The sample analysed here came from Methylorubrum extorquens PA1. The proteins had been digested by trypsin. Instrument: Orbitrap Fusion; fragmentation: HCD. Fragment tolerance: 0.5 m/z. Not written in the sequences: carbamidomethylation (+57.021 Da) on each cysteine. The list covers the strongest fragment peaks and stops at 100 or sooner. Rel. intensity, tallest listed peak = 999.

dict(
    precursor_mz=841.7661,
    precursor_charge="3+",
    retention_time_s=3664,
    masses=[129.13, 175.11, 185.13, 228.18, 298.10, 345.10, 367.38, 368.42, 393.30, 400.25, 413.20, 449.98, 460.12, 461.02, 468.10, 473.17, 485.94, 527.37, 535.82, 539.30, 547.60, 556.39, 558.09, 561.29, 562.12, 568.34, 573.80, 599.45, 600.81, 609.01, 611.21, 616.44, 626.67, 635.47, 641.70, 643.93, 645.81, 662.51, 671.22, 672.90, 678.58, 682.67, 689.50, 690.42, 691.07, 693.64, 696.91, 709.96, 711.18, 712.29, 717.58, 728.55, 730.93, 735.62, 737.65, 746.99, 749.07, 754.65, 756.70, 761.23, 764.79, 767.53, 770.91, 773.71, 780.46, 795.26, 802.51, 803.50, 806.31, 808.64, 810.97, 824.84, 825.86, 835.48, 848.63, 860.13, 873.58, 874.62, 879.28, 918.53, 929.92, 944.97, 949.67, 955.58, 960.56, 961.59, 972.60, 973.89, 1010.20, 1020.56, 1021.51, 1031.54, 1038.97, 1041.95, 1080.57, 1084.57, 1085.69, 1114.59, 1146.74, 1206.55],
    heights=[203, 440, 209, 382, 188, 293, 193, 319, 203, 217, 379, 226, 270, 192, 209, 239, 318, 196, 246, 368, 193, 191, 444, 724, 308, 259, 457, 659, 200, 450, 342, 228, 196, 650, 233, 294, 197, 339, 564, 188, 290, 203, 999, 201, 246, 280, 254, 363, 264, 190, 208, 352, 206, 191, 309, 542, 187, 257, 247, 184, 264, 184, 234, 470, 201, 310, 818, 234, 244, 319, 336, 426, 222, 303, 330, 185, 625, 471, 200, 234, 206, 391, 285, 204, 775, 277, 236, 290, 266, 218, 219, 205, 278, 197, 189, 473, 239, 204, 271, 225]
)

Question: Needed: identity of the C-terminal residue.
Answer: Arginine, R.

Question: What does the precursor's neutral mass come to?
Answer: In daltons, 2522.276, from (m/z − 1.00728) × 3.

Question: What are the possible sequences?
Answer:
#1 YRTELANLNASASTASALQSEVAR (0.99)

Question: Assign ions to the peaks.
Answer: 689.50 (y(6) or y(14)^2), 802.51 (y(7)), 960.56 (y(9)), 561.29 (y(5)), 873.58 (y(8)), 746.99 (b(14)^2), 573.80 (b(10)^2), 175.11 (y(1)), 228.18 (y(2)-H2O), 848.63 (b(7)), 562.12 (y(5) isotope), 345.10 (y(3) or y(6)^2), 1146.74 (b(10)), 803.50 (y(7) isotope), 1031.54 (y(10)), 1114.59 (y(11)-H2O), 393.30 (a(3)), 645.81 (y(13)^2)